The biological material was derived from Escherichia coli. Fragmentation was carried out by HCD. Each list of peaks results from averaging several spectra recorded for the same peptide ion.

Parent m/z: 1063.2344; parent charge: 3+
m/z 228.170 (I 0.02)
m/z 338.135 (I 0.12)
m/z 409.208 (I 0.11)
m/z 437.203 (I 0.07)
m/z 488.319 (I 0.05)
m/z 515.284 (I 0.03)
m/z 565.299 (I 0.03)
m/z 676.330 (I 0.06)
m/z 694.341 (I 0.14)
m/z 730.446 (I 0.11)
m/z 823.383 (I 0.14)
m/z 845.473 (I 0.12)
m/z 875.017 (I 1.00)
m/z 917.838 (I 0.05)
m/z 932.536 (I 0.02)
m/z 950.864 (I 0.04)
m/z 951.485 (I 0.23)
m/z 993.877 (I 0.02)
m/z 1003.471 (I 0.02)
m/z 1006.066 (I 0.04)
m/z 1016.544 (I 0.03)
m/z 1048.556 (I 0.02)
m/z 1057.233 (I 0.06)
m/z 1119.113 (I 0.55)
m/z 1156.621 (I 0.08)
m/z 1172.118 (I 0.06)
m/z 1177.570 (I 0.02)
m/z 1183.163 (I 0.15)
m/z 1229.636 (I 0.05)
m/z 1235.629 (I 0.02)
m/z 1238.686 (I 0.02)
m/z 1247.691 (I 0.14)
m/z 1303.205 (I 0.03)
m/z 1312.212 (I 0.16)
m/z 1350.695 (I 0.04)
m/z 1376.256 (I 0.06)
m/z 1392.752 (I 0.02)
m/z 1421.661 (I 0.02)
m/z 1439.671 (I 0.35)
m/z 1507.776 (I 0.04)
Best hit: Q[Gln->pyro-Glu]PEVKEEKPEFDPILLRPVDDLELTVR (0.99)
Calculated mass: 3186.6812 Da; Intensity explained: 96%; Bond coverage: 14 of 26; Protein's organism: Escherichia coli; Stretches of unproven order: Q1-P2, P9-E10, P13-R17, P18-D20, L22-E23, L24-R27
Marked peaks:
228.17,int VK
338.14,b3+
409.21,a4+
437.20,b4+
488.32,y4+
515.28,int KEEK
565.30,b5+
676.33,b6-H2O+
694.34,b6+
730.45,y6+
823.38,b7+
845.47,y7+
875.02,y15++
932.54,y16++
950.86,y24+++
951.49,b8+
993.88,y25+++
1006.07,y17++
1016.54,b17++
1057.23,p-H2O+++
1119.11,y19++
1156.62,y10+
1172.12,b20++
1177.57,b10+
1183.16,y20++
1229.64,b21++
1238.69,y21-H2O++
1247.69,y21++
1303.21,y22-H2O++
1312.21,y22++
1350.70,b23++
1376.26,y23++
1421.66,b12-H2O+
1439.67,b12+